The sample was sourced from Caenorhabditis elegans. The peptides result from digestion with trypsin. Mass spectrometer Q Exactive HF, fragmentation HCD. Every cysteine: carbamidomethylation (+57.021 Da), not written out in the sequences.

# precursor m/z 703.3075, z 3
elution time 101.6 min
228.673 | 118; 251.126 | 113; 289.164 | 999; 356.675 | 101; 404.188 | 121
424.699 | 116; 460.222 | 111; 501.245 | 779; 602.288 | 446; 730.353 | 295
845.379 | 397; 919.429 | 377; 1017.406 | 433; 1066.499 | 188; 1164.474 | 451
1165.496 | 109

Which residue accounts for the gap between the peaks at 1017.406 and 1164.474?
The observed gap, 147.068, agrees with the residue mass of phenylalanine (F), 147.068.

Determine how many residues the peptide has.
Residue count: 18.

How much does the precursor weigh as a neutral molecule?
The calculation (m/z − 1.00728) × 3 returns 2106.901 Da.

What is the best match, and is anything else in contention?
1) [Gln->pyro-Glu]-QIS[Phospho]PDRADAFVDQTPDNR | 0.99

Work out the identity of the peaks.
y4^2 251.126; y2 289.164; y6-18^2 356.675; y3 404.188; b8-98^2 424.699; b9-98^2 460.222; y4 501.245; y5 602.288; y6 730.353; y7 845.379; b9-98 919.429; b9 1017.406; b10-98 1066.499; b10 1164.474

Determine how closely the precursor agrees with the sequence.
That is an error of -0.1 ppm, since the calculated m/z is 703.3075.

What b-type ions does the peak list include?
b9 and b10.